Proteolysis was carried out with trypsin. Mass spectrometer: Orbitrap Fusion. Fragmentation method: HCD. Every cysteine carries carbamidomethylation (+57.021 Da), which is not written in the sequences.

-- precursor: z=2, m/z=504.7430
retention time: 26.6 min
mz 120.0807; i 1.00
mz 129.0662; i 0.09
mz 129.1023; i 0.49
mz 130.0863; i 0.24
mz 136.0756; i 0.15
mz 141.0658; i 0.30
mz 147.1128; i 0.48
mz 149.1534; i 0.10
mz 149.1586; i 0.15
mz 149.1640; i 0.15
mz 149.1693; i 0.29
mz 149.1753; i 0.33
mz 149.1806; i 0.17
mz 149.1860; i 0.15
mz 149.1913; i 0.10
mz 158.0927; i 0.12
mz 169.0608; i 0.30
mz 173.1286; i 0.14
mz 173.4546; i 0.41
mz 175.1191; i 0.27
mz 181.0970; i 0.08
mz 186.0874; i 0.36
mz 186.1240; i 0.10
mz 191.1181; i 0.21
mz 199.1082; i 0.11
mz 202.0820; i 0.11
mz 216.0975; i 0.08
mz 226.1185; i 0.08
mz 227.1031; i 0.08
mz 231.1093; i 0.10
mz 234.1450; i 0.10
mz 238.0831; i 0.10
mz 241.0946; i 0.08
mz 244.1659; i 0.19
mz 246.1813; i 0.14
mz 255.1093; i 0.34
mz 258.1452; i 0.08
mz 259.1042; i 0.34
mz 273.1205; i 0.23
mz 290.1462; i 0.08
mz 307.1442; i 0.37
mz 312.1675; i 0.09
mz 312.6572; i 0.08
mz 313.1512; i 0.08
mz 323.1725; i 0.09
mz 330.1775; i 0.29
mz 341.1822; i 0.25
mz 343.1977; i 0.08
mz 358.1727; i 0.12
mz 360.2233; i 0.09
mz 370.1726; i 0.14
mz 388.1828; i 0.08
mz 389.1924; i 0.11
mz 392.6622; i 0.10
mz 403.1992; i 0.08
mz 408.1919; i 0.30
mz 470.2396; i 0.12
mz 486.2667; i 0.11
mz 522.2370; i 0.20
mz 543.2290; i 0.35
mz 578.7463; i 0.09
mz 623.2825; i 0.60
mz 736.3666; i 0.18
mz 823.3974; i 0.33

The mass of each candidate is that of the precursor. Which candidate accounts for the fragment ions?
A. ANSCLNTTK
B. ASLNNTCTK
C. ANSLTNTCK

Answer: C (ANSLTNTCK).

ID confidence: 99%
Peak labels:
- 129.10: y1-H2O+
- 130.09: y1-NH3+
- 147.11: y1+
- 158.09: a2+
- 169.06: b2-NH3+
- 186.09: b2+
- 255.11: b3-H2O+
- 273.12: b3+
- 307.14: y2+
- 403.20: y7-H2O++
- 408.19: y3+
- 522.24: y4+
- 623.28: y5+
- 736.37: y6+
- 823.40: y7+